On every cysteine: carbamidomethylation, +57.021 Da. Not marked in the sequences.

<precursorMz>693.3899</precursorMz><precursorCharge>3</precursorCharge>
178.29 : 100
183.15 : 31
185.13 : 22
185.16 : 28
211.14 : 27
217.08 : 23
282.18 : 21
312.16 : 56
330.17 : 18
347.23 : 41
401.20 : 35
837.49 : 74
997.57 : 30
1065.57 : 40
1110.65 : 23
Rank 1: DTIALVVSTLNNPFFVSLK (0.90)
Elemental formula: C97H156N22O28; Calculated monoisotopic mass: 2077.1459 Da; Mass error: +0.9 ppm; Matched intensity: 54%; Bond coverage: 6 of 18; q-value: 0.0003; Observed mass: 2077.148 Da
Fragment matches:
- 347.23: y3
- 837.49: y7
- 1065.57: y9
- 217.08: b2
- 330.17: b3
- 401.20: b4
- 312.16: b3-H2O
- 185.13: internal IA

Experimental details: Taxon: Escherichia coli. Experimental condition: run type: fraction series; strain: K12; material: affinity pull-down eluate from cell lysate; genotype: SPA-tagged yacL; treatment: anti-FLAG pull-down, bait YacL; extract: sulfo-SDA crosslinked tryptic peptides, peptide size exclusion fraction; fraction: SEC fraction 07. The enzyme used for digestion was trypsin. The instrument used was Orbitrap Fusion Lumos.